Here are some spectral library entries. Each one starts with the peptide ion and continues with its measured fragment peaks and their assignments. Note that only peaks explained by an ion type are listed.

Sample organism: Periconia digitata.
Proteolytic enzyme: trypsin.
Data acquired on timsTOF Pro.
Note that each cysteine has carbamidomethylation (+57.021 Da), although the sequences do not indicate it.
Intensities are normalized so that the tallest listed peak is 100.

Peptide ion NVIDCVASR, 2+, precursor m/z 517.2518
> MZ: 327.200, y: 2, ion: b(3)
> MZ: 333.183, y: 2, ion: y(3)
> MZ: 389.143, y: 1, ion: int IDC
> MZ: 432.253, y: 2, ion: y(4)
> MZ: 592.281, y: 14, ion: y(5)
> MZ: 689.301, y: 1, ion: y(6)-H2O
> MZ: 707.308, y: 53, ion: y(6)
> MZ: 820.391, y: 100, ion: y(7)
> MZ: 919.459, y: 3, ion: y(8)
Certainty: very strong

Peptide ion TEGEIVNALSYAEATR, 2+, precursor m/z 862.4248
> MZ: 288.115, y: 1, ion: b(3)
> MZ: 399.148, y: 2, ion: b(4)-H2O
> MZ: 417.156, y: 6, ion: b(4)
> MZ: 502.244, y: 1, ion: a(5)
> MZ: 512.228, y: 2, ion: b(5)-H2O
> MZ: 530.239, y: 7, ion: b(5)
> MZ: 547.275, y: 2, ion: y(5)
> MZ: 601.312, y: 2, ion: a(6)
> MZ: 611.300, y: 1, ion: b(6)-H2O
> MZ: 629.309, y: 7, ion: b(6)
> MZ: 710.342, y: 4, ion: y(6)
> MZ: 726.325, y: 2, ion: b(7)-NH3
> MZ: 743.349, y: 4, ion: b(7)
> MZ: 796.385, y: 1, ion: b(8)-H2O
> MZ: 797.374, y: 18, ion: y(7)
> MZ: 814.388, y: 5, ion: b(8)
> MZ: 910.457, y: 11, ion: y(8)
> MZ: 927.470, y: 4, ion: b(9)
> MZ: 981.492, y: 8, ion: y(9)
> MZ: 1014.491, y: 2, ion: b(10)
> MZ: 1095.536, y: 18, ion: y(10)
> MZ: 1177.572, y: 1, ion: b(11)
> MZ: 1194.608, y: 11, ion: y(11)
> MZ: 1307.692, y: 4, ion: y(12)
> MZ: 1493.749, y: 7, ion: y(14)
> MZ: 1723.832, y: 100, ion: parent
Certainty: very strong